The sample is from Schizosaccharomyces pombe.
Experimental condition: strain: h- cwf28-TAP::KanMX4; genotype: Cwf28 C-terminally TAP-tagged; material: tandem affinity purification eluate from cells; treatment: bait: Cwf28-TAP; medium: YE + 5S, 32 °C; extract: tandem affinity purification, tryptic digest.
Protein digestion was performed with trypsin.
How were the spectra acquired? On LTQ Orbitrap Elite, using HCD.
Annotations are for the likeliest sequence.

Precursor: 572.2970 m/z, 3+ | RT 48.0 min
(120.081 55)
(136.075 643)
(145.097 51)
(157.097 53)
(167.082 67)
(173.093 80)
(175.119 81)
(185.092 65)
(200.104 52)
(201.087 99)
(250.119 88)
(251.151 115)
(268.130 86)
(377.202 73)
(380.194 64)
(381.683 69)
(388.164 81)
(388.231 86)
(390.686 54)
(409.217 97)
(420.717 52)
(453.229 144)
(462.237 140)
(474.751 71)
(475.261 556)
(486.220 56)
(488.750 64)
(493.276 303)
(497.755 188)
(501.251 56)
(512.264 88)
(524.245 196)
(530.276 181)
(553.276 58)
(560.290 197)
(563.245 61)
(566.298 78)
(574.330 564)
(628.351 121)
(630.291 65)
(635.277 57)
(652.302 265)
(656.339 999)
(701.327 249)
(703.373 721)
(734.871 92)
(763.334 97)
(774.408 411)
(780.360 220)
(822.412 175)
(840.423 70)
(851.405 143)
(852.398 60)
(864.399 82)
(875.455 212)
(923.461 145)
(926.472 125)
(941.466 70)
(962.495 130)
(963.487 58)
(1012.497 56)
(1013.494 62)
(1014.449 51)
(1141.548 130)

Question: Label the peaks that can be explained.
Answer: y1 = 175.119 | y3 = 388.231 | y4 = 475.261 | y5 = 574.330 | y6 = 703.373 | y7 = 774.408 | y8 = 875.455 | y9 = 962.495 | y10 2+ = 530.276 | b2 = 251.151 | b3 = 380.194 | b4 = 493.276 | b5 = 656.339 | b6 2+ = 377.202 | b7 = 840.423 | b7 2+ = 420.717 | b8 = 941.466 | b9 = 1012.497 | b10 = 1141.548 | b7-H2O = 822.412 | b8-H2O = 923.461 | b8-H2O 2+ = 462.237 | b9-H2O 2+ = 497.755 | p-H2O 3+ = 566.298 | internal TA-CO = 145.097 | internal PS-CO = 157.097 | internal PS-H2O = 167.082 | internal TA = 173.093 | internal PS = 185.092 | internal AE = 201.087 | internal PSTAE = 486.220 | Imm-Y = 136.075 | b9 isotope = 1013.494

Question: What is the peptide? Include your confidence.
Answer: HLELYPSTAEVSNVR
P(correct): 0.99
Further peaks fit a co-eluting peptide: MQQIEAYAQQDYAR (3+, m/z 572.27): b3 = 388.164 | y3 = 409.217 | b4 = 501.251 | y4 = 524.245 | b5 = 630.291 | y5 = 652.302 | b6 = 701.327 | y6 = 780.360 | y7 = 851.405